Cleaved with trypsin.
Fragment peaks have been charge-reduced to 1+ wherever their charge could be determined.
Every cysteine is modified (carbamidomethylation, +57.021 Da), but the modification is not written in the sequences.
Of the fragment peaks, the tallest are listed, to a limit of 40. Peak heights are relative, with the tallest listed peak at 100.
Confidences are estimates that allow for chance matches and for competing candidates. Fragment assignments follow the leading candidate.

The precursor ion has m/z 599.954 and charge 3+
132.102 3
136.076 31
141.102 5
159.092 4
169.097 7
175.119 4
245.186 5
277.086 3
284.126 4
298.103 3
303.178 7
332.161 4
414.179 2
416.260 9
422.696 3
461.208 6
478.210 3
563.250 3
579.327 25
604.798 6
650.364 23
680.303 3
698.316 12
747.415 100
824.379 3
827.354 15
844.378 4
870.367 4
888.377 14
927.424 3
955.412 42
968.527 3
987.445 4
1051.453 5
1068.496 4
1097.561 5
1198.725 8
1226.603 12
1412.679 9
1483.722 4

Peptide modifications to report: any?
Yes. To report: oxidation on M4.

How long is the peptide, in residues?
17 residues long.

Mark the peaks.
y1 (175.119), y3 (303.178), y4 (416.260), y5 (579.327), y6 (650.364), y7 (747.415), b4 (461.208), b9 (888.377), b9-CH4SO (824.379), b9-H2O (870.367), b10-CH4SO (987.445), internal PA-CO (141.102), internal PA (169.097), internal EM(+15.99) (277.086), internal PAD (284.126), internal YPA (332.161), immonium Y (136.076)

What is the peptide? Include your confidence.
LAEM(+15.99)PADSGYPAYLGAR - 99%

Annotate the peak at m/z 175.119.
Ion y1 is the peak at m/z 175.119: the last residue (R), charge 1+.

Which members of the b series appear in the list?
b4 and b9.

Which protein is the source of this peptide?
H(+)-transporting two-sector ATPase (LOC118267501, A0A9R0D243, Spodoptera frugiperda), residues 364 to 380; the same sequence is also encoded elsewhere (other genes: 2).

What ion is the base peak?
The ion y7 accounts for m/z 747.415: the last 7 residues (PAYLGAR), charge 1+.